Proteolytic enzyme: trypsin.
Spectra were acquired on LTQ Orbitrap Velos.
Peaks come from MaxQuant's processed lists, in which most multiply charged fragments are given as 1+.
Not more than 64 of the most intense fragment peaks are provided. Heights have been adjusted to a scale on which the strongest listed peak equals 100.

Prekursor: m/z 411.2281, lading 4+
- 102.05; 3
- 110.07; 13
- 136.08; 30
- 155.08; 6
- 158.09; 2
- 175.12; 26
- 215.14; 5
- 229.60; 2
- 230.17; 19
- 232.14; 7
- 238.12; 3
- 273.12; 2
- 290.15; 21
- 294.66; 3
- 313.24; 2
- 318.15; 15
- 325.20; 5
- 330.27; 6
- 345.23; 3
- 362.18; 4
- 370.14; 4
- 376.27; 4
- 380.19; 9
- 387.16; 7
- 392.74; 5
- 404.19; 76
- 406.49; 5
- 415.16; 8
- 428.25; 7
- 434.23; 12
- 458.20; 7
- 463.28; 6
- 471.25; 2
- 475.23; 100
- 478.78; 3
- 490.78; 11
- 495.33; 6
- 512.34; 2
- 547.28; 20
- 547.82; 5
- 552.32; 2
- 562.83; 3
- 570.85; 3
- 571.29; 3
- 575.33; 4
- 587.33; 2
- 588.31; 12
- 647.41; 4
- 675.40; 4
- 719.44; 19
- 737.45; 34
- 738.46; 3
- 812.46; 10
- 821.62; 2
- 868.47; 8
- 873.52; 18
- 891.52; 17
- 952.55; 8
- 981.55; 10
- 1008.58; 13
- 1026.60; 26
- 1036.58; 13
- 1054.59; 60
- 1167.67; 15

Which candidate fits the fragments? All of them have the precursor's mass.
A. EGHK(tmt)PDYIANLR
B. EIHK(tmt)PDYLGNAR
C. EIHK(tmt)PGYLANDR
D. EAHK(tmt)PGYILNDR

C (EIHK(tmt)PGYLANDR). The counts of b and y ions that match are 1 for A, 3 for B, 12 for C and 3 for D.

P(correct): 99%
Peak annotations: 175.12 y1 | 290.15 y2 | 404.19 y3 | 475.23 y4 | 238.12 y4^2 | 588.31 y5 | 294.66 y5^2 | 380.19 b3 | 737.45 b4 | 891.52 b6 | 1054.59 b7 | 1167.67 b8 | 158.09 y1-17 | 273.12 y2-17 | 387.16 y3-17 | 458.20 y4-17 | 229.60 y4-17^2 | 571.29 y5-17 | 362.18 b3-18 | 719.44 b4-18 | 873.52 b6-18 | 1036.58 b7-18 | 575.33 b8-18^2 | 102.05 a1 | 215.14 a2 | 1026.60 a7 | 155.08 int PG | 318.15 int PGY | 495.33 int HK(tmt) | 512.34 int K(tmt)PG | 675.40 int K(tmt)PGY | 110.07 immonium H | 136.08 immonium Y | 230.17 intact tag